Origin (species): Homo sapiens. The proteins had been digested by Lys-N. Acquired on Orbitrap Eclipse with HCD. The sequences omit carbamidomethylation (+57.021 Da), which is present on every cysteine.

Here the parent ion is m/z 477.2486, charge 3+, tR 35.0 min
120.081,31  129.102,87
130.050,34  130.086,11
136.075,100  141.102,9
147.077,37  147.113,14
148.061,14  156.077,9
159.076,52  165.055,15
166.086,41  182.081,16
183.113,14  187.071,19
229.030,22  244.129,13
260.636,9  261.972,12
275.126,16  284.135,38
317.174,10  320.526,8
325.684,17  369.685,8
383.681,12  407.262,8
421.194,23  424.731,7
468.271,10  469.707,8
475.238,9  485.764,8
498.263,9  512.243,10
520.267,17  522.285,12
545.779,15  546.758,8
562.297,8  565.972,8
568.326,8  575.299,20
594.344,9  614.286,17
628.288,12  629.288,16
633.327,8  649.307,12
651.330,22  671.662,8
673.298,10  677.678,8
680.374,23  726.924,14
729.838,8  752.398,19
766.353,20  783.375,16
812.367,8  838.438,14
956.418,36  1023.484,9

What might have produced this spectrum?
KRETYTEDFIK
Confidence in the match: 99%

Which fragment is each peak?
immonium Y 136.075, y1-H2O 129.102, immonium F 120.081, y5 651.330, y6 752.398, y1 147.113, y4 522.285, y1-NH3 130.086, b8^2 512.243, b4-NH3 498.263, b8 1023.484, y3 407.262, y5-H2O 633.327

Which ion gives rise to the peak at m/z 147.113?
m/z: 147.113 | Ion: y1 | Description: the last residue (K), charge 1+